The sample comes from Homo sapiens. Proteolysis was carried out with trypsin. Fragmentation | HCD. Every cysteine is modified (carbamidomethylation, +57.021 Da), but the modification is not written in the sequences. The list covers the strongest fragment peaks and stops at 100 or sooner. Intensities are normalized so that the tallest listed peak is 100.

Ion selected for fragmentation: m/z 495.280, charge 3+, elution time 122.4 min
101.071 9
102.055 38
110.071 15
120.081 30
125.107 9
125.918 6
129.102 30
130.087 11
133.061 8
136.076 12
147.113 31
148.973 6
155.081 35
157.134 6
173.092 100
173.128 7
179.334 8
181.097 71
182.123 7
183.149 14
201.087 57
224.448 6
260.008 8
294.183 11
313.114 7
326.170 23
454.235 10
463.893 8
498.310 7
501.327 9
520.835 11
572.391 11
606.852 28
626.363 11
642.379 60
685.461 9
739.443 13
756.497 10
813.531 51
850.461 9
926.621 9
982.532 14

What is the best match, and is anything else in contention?
1. AEAGDNLGALVRGLK	confident, 99%

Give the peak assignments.
a2 (173.092) | y13++ (642.379) | b2 (201.087) | y8 (813.531) | immonium E (102.055) | y1 (147.113) | y1-H2O (129.102) | y12++ (606.852) | y5 (572.391) | y1-NH3 (130.087) | y10++ (520.835) | y7 (756.497) | y6 (685.461) | y9 (926.621)

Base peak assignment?
m/z 173.092: a2, the first 2 residues (AE), charge 1+, minus CO.

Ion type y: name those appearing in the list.
y1, y5, y6, y7, y8, y9, y10, y12 and y13.